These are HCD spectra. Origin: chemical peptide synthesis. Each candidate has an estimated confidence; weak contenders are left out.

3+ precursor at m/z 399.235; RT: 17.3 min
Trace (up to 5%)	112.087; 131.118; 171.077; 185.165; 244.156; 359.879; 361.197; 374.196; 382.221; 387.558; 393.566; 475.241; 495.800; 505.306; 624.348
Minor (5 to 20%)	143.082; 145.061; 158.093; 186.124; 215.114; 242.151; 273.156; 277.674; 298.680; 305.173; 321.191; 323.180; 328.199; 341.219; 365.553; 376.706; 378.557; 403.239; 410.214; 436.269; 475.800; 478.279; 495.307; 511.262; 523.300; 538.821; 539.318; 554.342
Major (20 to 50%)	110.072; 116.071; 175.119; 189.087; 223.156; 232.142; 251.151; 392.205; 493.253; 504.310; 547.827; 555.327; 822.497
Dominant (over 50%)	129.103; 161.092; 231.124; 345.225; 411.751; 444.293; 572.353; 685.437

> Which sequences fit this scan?
* TSGKHIQVLGR (very high)

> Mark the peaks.
110.072	immonium H
112.087	immonium R-NH3
145.061	int(SG)
158.093	y1-NH3
161.092	a2
171.077	b2-H2O
175.119	y1
186.124	int(GK)
189.087	b2
215.114	y2-NH3
223.156	int(HI-CO)
232.142	y2
242.151	int(IQ)
251.151	int(HI)
273.156	int(SGK)
328.199	y3-NH3
341.219	int(IQV)
345.225	y3
365.553	y10^3
376.706	b7^2
403.239	y7-NH3^2
410.214	int(SGKH)
411.751	y7^2
436.269	int(GKHI)
444.293	y4
475.800	y8^2
478.279	int(HIQV)
493.253	b5-H2O
495.800	y9-NH3^2
504.310	y9^2
511.262	b5
538.821	y10-H2O^2
539.318	y10-NH3^2
547.827	y10^2
555.327	y5-NH3
572.353	y5
624.348	b6
685.437	y6
822.497	y7